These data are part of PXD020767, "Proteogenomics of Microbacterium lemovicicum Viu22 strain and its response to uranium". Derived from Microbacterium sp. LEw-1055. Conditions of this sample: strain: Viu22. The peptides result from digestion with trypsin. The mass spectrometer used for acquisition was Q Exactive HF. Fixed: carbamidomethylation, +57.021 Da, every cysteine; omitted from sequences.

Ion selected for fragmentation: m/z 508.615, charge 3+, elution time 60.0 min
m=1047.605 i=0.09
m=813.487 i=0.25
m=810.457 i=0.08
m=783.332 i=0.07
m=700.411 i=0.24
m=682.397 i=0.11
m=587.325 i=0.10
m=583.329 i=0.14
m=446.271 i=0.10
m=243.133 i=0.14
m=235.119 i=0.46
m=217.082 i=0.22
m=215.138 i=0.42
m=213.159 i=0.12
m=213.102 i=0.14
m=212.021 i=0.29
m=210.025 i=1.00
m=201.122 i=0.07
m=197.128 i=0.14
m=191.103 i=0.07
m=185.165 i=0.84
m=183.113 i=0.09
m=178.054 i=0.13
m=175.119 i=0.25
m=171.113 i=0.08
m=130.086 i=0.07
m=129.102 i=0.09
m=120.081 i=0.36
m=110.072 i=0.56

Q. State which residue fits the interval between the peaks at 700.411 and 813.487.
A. gap=113.076; residue=leucine or isoleucine (L/I); residue mass=113.084

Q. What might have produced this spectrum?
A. ISEFPHLIVNQAR [0.99]

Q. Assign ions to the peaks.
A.
- 110.072: immonium H
- 120.081: immonium F
- 175.119: y(1)
- 183.113: b(2)-H2O
- 201.122: b(2)
- 587.325: y(5)
- 700.411: y(6)
- 813.487: y(7)
- 1047.605: y(9)

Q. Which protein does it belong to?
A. 3-hydroxybenzoate 4-monooxygenase (DC432_00130, A0A2T7WZ52, Microbacterium testaceum), residues 130 to 142 (shared; other genes: 3).

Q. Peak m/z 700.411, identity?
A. Peak at m/z 700.411, assigned y(6): the last 6 residues (IVNQAR), charge 1+.